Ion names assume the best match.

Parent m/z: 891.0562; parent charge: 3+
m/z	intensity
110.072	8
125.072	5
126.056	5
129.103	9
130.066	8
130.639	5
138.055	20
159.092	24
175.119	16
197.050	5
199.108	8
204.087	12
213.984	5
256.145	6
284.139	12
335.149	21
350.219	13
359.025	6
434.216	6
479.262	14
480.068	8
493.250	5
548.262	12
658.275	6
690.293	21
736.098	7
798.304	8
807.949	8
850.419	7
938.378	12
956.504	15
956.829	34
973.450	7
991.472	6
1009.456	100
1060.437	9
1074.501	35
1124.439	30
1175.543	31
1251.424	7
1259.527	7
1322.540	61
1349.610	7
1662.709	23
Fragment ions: y1 +R = 175.119, y2 +C[+57.0215] = 335.149, y3 +V = 434.216, y4 +N = 548.262, y7 +QM[+15.9949]D = 938.378, y9 +GE = 1124.439, y11 +PT = 1322.540, y12²⁺ +G = 690.293, y14 +PW = 1662.709, b3 +LVH = 350.219, b4 +E = 479.262, b9 = 1009.456, b12 +PWG = 1349.610, PT internal = 199.108, PW-CO internal = 256.145, PW internal = 284.139, immonium H = 110.072, immonium W = 159.092
Best match: LVHEATNEDPWGPTGEQM[+15.9949]DNVC[+57.0215]R, very high
Share of listed intensity explained: 59%
Order not fixed by the main ion series: L1-H3, A5-D9, P10-W11, P13-T14, G15-E16, Q17-D19

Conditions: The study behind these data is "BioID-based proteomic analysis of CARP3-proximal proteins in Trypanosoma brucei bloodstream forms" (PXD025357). The material is from Trypanosoma brucei. Sample conditions: material: cells; time: bloodstream form. Protein cleavage by trypsin. MS instrument: Q Exactive. Fragments with a clear isotope pattern were recalculated as singly charged ions.